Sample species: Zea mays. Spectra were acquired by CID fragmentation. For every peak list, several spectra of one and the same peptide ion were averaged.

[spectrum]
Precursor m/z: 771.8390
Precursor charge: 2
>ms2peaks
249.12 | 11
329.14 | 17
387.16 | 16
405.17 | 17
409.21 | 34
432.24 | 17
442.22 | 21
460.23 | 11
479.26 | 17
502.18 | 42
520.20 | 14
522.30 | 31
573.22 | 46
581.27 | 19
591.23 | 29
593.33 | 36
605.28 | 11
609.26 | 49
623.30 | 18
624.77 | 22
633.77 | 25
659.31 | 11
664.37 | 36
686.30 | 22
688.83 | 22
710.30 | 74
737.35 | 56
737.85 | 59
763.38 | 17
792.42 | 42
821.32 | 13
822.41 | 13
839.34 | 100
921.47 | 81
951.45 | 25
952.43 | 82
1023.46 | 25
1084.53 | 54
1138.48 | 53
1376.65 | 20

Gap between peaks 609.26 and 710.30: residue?
The match is threonine (T): gap 101.04, residue mass 101.05.

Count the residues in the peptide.
Peptide length = 13 residues.

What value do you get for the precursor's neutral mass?
1541.663 Da, i.e. (m/z − 1.00728) × 2.

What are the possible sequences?
EFQDALETGDFDR
Probability correct: 99%
Competing matches: none in contention

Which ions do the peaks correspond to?
y5 609.26
y6 +T 710.30
y7 +E 839.34
y8 +L 952.43
y9 +A 1023.46
y10 +D 1138.48
y11++ +Q 633.77
b3 +EFQ 405.17
b4 +D 520.20
b5 +A 591.23
y11-H2O++ 624.77
b3-H2O 387.16
b4-H2O 502.18
b5-H2O 573.22
b6-H2O 686.30
a2 249.12

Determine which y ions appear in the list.
y5, y6, y7, y8, y9, y10 and y11.

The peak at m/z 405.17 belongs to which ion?
At m/z 405.17: b3, corresponding to the first 3 residues (EFQ), charge 1+.

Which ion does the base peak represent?
m/z 839.34 is y7: the last 7 residues (ETGDFDR), charge 1+.

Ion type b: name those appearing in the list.
b3, b4 and b5.